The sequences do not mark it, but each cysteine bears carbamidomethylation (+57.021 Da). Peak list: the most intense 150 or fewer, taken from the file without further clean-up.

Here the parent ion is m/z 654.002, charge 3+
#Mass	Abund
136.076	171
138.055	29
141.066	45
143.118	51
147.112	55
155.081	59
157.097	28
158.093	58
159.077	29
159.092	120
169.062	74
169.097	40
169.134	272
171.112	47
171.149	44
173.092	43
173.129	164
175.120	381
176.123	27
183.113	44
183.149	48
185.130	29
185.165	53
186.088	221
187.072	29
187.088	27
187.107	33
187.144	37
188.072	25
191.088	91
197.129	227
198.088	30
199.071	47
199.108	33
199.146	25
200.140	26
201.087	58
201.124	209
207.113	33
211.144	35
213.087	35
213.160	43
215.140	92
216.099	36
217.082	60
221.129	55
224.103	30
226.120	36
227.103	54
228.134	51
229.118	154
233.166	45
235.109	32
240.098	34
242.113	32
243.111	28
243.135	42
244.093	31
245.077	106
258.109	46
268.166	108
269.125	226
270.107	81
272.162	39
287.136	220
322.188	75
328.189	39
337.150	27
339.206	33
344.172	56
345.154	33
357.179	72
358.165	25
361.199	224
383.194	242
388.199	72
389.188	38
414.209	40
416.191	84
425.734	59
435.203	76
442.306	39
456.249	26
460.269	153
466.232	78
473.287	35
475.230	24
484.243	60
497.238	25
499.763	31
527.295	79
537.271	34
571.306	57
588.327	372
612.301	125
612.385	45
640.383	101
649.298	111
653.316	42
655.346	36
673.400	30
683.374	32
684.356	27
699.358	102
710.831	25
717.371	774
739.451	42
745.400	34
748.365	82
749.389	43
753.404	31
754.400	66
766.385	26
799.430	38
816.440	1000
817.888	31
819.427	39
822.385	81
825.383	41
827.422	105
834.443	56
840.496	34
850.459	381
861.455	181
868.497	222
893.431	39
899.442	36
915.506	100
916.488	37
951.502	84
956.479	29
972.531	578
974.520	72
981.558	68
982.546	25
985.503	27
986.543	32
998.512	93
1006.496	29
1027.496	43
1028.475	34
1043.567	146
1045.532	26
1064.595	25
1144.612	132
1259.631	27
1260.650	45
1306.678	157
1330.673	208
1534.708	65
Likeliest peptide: GLEGASLRDVAAEAGMSLGR
Assignment confidence: high, 90%
Mods: none; Molecular formula: C80H138N26O29S; Theoretical neutral mass: 1958.9844 Da; Explained intensity: 8%; Source protein: Transcriptional regulator BetI (SRIMR7_06290, A0ABY3YVS6); Taxon: Streptomyces rimosus
Explained peaks:
a2: 143.118
y1-NH3: 158.093
b2: 171.112
y1: 175.120
y1+i: 176.123
a3: 272.162
b4: 357.179
b6-H2O: 497.238
b10(2+): 499.763
b15(2+): 699.358
b19(2+): 893.431
b9: 899.442
b10: 998.512

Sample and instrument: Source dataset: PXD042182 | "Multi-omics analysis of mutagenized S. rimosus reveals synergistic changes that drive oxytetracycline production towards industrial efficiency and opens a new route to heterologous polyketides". The sample was prepared from Streptomyces rimosus subsp. rimosus. Sample conditions: material: cells. The protease here was trypsin. Measured on Q Exactive HF. Processing: isotope clusters collapsed and converted to charge 1; other peaks left as measured.